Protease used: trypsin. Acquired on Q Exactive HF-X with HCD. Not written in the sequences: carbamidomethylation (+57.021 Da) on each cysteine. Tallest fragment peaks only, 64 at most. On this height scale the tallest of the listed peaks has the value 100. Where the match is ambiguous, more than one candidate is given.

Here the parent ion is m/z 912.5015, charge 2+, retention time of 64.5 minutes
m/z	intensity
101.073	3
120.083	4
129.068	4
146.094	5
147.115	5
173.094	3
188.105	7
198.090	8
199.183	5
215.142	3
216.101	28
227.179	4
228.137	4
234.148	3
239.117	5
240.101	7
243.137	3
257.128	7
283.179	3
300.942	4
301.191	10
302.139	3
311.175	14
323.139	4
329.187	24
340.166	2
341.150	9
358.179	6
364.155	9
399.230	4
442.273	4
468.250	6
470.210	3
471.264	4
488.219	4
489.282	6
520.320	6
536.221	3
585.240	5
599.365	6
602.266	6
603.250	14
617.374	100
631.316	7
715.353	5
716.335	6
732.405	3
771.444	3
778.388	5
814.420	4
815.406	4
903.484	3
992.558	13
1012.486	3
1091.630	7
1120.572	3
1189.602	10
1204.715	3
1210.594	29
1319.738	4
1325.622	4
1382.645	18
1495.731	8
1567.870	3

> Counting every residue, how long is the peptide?
Residues: 15.

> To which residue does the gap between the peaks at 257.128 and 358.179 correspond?
The distance between the peaks is 101.051, which fits the residue mass of threonine (T), 101.048.

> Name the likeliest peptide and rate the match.
QQTFDLVFLDPPYLK (prob. 90%)

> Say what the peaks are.
- 617.37: y5+
- 603.25: b5-NH3+
- 992.56: y8+
- 1189.60: b10-H2O+
- 341.15: b3-NH3+
- 364.16: int. TFD
- 240.10: b2-NH3+
- 257.13: b2+
- 1091.63: y9+
- 520.32: y4+
- 716.34: b6-NH3+
- 358.18: b3+
- 602.27: b5-H2O+
- 239.12: b2-H2O+
- 715.35: b6-H2O+
- 147.12: y1+
- 120.08: immonium F
- 814.42: b7-H2O+
- 488.22: b4-NH3+
- 1319.74: y11+
- 815.41: b7-NH3+
- 471.26: int. PPYL
- 903.48: parent-H2O++
- 732.41: y6+
- 1567.87: y13+
- 101.07: a1+
- 1204.72: y10+
- 340.17: b3-H2O+
Likely also present: NTLLGDPTSFFYSFSK, 2+, precursor 912.45. Ions: b2+ 216.10, y2+ 234.15, b3+ 329.19, b4+ 442.27, y4+ 468.25, y5+ 631.32, y6+ 778.39, y8+ 1012.49, y10+ 1210.59, y11+ 1325.62, y12+ 1382.65, y13+ 1495.73